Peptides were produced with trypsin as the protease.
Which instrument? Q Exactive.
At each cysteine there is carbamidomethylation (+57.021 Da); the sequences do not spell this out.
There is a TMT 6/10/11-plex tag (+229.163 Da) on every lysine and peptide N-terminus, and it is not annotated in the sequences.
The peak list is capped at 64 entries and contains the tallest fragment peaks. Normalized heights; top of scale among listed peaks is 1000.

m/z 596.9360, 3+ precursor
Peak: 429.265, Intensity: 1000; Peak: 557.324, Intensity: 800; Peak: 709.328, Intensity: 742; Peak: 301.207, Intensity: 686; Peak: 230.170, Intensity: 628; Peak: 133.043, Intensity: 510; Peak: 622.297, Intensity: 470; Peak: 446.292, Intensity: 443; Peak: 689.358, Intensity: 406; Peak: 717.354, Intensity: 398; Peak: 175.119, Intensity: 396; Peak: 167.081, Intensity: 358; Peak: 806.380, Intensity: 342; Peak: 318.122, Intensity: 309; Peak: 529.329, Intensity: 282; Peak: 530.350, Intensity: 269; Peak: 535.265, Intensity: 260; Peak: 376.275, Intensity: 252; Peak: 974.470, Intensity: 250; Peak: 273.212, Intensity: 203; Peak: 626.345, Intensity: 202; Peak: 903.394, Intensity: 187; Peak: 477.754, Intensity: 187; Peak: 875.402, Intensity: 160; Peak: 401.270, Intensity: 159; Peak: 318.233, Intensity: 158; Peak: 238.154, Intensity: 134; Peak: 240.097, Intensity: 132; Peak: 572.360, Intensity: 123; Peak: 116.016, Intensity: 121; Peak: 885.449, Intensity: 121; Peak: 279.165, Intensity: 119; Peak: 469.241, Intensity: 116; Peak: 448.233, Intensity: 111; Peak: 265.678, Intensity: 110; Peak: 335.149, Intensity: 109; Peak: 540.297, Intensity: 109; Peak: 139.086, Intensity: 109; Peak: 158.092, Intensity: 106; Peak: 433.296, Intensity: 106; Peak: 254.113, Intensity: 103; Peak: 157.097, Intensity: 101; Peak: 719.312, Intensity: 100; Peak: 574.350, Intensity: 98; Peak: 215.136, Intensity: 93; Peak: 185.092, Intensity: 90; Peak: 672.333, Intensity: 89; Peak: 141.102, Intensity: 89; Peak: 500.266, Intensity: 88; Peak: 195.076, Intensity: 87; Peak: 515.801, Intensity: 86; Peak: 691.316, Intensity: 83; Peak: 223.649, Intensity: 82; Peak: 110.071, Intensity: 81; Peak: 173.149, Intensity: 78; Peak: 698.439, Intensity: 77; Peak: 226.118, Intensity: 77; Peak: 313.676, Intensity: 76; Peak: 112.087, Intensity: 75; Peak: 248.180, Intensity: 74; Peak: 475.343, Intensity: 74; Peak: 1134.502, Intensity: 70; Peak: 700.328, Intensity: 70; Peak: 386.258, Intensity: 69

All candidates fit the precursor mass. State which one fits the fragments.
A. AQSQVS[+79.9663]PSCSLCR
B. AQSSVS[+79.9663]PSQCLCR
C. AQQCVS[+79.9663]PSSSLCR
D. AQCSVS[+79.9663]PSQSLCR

C (AQQCVS[+79.9663]PSSSLCR). In terms of matched b and y ions, the counts are 6 for A, 5 for B, 11 for C and 6 for D.

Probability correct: 99%
Peak labels:
  112.09 R-NH3 immonium
  133.04 C(cam) immonium
  157.10 int(PS-CO)
  158.09 y1-NH3
  167.08 int(PS-H2O)
  175.12 y1
  185.09 int(PS)
  230.17 intact tag
  273.21 a1
  301.21 b1
  318.12 y2-NH3
  335.15 y2
  401.27 a2
  429.27 b2
  448.23 y3
  529.33 a3
  535.27 y4
  540.30 b3-NH3
  557.32 b3
  622.30 y5
  689.36 a4
  691.32 y6-H2O
  700.33 b4-NH3
  709.33 y6
  717.35 b4
  806.38 y7
  875.40 y8-H3PO4
  885.45 b6-H3PO4
  974.47 y9-H3PO4
  1134.50 y10-H3PO4